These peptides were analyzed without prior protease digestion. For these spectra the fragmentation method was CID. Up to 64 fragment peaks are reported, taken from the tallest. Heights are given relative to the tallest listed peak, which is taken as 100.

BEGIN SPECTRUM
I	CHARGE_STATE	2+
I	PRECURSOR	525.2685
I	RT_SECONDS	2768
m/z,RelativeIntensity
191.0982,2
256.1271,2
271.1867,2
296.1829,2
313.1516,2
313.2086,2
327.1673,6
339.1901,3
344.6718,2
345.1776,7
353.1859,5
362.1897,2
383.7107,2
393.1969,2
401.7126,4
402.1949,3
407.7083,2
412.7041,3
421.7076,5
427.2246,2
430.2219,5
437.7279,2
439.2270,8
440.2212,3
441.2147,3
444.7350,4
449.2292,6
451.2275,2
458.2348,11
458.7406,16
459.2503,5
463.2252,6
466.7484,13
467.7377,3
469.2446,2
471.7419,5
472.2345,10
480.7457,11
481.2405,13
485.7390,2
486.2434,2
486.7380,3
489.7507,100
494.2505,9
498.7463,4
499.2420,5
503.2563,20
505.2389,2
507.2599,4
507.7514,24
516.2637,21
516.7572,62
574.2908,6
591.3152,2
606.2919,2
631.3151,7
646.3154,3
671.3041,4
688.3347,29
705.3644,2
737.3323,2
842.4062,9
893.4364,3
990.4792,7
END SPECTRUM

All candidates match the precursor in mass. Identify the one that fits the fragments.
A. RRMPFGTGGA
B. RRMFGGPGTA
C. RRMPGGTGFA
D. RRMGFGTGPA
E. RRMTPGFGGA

Best fit: B

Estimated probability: 99%
Marked peaks: 296.1829 b2-NH3; 313.1516 internal GPGT; 313.2086 b2; 327.1673 y4-H2O; 344.6718 b6-NH3++; 345.1776 y4; 353.1859 b6++; 393.1969 b7-NH3++; 401.7126 b7++; 402.1949 y5; 421.7076 b8-NH3++; 427.2246 b3-NH3; 430.2219 b8++; 441.2147 y6-H2O; 471.7419 b9-H2O++; 472.2345 b9-NH3++; 480.7457 b9++; 516.2637 prec-H2O++; 516.7572 prec-NH3++; 574.2908 b4-NH3; 591.3152 b4; 606.2919 y7; 631.3151 b5-NH3; 688.3347 b6-NH3; 705.3644 b6; 737.3323 y8; 842.4062 b8-NH3; 893.4364 y9